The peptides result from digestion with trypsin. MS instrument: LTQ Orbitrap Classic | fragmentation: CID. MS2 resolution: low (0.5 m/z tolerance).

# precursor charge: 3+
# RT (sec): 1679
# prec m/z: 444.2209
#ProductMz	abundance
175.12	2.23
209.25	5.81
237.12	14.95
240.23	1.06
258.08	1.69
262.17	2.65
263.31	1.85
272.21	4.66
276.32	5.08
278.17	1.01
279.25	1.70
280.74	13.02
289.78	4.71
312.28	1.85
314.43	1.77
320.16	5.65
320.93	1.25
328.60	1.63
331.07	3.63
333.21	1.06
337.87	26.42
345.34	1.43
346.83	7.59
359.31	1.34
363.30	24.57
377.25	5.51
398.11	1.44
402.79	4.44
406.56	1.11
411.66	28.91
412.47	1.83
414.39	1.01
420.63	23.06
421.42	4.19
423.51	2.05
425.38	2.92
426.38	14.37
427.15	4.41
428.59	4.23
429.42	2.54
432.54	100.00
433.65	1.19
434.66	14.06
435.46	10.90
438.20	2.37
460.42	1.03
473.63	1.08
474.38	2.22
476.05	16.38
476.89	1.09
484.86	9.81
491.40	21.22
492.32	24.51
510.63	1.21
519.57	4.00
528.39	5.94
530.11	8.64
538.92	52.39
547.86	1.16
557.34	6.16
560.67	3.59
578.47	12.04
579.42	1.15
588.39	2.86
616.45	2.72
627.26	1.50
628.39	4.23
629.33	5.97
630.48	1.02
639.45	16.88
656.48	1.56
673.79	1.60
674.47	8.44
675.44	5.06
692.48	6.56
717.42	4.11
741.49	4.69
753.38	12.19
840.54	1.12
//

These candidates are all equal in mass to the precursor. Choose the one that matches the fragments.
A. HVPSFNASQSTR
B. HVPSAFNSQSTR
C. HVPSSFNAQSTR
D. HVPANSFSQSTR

HVPSAFNSQSTR, labeled B.

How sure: high, 99%
Peaks accounted for:
a2	209.25
b2	237.12
y2	276.32
y5++	289.78
y6-H2O++	337.87
y6++	346.83
y3	363.30
b7++	377.25
y7++ or b8++	420.63
b9-H2O++	476.05
b9++	484.86
y4	491.40
b5	492.32
b10++	528.39
y10-H2O++	538.92
y5	578.47
y5 13C	579.42
b6	639.45
y6	692.48
b7	753.38